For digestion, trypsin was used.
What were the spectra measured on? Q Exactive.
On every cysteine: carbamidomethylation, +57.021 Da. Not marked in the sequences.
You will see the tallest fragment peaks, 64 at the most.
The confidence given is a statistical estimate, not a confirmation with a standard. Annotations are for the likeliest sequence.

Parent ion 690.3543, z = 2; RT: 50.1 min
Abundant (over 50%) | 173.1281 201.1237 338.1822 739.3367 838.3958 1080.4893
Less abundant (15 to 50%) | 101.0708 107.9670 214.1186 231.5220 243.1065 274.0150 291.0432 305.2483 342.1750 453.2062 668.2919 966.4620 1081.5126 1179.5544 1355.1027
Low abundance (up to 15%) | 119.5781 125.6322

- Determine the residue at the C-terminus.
  The residue is arginine (R).

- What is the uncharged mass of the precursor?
  Taking the proton mass 1.00728 off the m/z and then multiplying by 2 gives 1378.694 Da.

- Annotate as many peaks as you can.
  y2 +YR: 338.1822
y3 +D: 453.2062
y5 +TN: 668.2919
y6 +A: 739.3367
y7 +V: 838.3958
y8 +Q: 966.4620
y9 +N: 1080.4893
y10 +V: 1179.5544
b2 +TV: 201.1237
a2: 173.1281
int. VN: 214.1186
int. NQ: 243.1065
int. VNQ: 342.1750
imm(Q): 101.0708

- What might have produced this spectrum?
  1. TVVNQVATNDYR [0.90]

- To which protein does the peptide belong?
  Ribosomal eL28/Mak16 domain-containing protein (LOC112294478, A0A2K1J3W5, Physcomitrium patens), residues 99 to 110.

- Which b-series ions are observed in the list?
  b2.

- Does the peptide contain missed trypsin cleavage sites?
  No missed sites.